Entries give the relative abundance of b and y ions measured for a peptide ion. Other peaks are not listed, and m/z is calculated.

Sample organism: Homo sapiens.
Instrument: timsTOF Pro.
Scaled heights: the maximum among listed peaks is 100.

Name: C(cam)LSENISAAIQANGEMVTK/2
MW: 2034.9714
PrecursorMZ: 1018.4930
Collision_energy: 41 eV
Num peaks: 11
361.154 100 b3
478.269 79 y4
490.197 37 b4
604.240 35 b5
778.376 35 y7
804.356 55 b7
875.393 68 b8
977.472 33 y9
1090.556 71 y10
1161.593 69 y11
1432.746 38 y14

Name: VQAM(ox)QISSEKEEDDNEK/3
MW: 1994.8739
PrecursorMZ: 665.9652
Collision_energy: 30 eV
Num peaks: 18
228.134 73 b2
299.171 72 b3
503.720 44 y8++
505.225 17 y4
574.265 52 b5
611.757 35 y10++
620.252 45 y5
655.273 100 y11++
711.815 72 y12++
746.335 69 b13++
749.295 63 y6
775.844 92 y13++
849.362 49 y14++
878.337 28 y7
884.881 94 y15++
948.910 76 y16++
990.456 16 b9
1006.432 63 y8

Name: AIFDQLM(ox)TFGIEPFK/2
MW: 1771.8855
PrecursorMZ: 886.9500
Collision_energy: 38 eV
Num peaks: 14
447.224 70 b4
520.277 76 y4
575.282 50 b5
633.361 70 y5
688.366 100 b6
690.382 78 y6
835.402 50 b7
837.451 50 y7
936.450 27 b8
938.498 43 y8
1083.518 78 b9
1085.534 36 y9
1198.618 29 y10
1441.703 20 y12

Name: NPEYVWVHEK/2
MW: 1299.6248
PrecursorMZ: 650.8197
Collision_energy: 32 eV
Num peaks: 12
276.155 82 y2
341.146 76 b3
413.214 96 y3
504.209 46 b4
512.283 8 y4
603.277 71 b5
698.362 100 y5
789.357 19 b6
797.430 46 y6
960.494 46 y7
1089.536 68 y8
1154.526 44 b9

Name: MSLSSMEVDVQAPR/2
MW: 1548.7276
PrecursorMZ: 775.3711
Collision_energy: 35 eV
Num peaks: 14
272.172 100 y2
332.164 18 b3
343.209 13 y3
506.228 41 b5
637.268 44 b6
685.363 32 y6
766.311 33 b7
784.431 52 y7
913.474 63 y8
1044.514 58 y9
1131.546 32 y10
1218.578 13 y11
1331.662 37 y12
1418.694 25 y13

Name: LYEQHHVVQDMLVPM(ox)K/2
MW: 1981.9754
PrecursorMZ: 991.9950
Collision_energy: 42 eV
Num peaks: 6
391.201 94 y3
490.269 100 y4
671.315 39 b5
734.394 57 y6
907.442 60 b7
1312.675 39 y11

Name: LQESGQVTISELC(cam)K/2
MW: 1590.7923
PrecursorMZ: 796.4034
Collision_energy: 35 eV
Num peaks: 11
307.143 63 y2
371.193 95 b3
515.246 65 b5
549.270 45 y4
636.302 100 y5
643.305 83 b6
742.373 72 b7
843.421 9 b8
850.434 47 y7
949.502 69 y8
1221.614 68 y11

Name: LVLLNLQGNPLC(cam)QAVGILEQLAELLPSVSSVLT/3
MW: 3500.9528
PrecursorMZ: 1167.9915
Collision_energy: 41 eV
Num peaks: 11
233.150 100 y2
553.371 82 b5
605.350 94 y6
666.455 57 b6
789.435 71 y8
794.513 37 b7
851.535 46 b8
902.519 68 y9
965.578 56 b9
1015.603 63 y10
1144.646 63 y11

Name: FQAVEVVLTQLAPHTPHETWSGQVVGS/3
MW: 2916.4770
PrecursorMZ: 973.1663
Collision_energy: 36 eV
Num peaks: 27
262.140 50 y3
276.134 100 b2
347.171 60 b3
446.240 46 b4
489.267 58 y5
575.282 38 b5
633.320 35 y7
674.351 37 b6
773.419 45 b7
809.884 78 y15++
845.403 72 y16++
886.503 16 b8
901.945 73 y17++
935.005 75 b17++
965.974 51 y18++
987.551 22 b9
1016.498 42 y19++
1073.040 18 y20++
1122.574 39 y21++
1172.108 14 y22++
1215.116 43 b22++
1228.694 37 b11
1236.630 38 y23++
1286.164 46 y24++
1321.682 72 y25++
1328.680 26 b24++
1385.712 55 y26++

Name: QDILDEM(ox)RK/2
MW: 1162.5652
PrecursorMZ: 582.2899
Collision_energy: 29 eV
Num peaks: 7
357.177 89 b3
470.261 96 b4
579.292 100 y4
694.319 56 y5
807.403 76 y6
920.487 96 y7
1017.467 67 b8

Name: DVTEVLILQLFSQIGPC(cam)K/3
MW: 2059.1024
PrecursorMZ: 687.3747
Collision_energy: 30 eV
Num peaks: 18
404.196 63 y3
445.193 31 b4
461.218 82 y4
468.734 100 y8++
525.276 33 y9++
544.261 67 b5
574.302 70 y5
645.847 99 y11++
657.345 77 b6
702.360 58 y6
770.429 20 b7
789.392 43 y7
883.513 77 b8
923.511 76 y16++
936.461 66 y8
1011.572 63 b9
1049.545 94 y9
1177.603 34 y10

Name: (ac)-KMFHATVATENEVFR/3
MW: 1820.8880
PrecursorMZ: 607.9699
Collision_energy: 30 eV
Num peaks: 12
397.196 13 y6++
447.719 87 y7++
449.222 47 b3
464.739 98 b8++
483.238 64 y8++
583.296 74 y10++
657.318 100 b5
824.395 79 b14++
857.434 72 b7
894.432 19 y7
928.471 84 b8
965.469 70 y8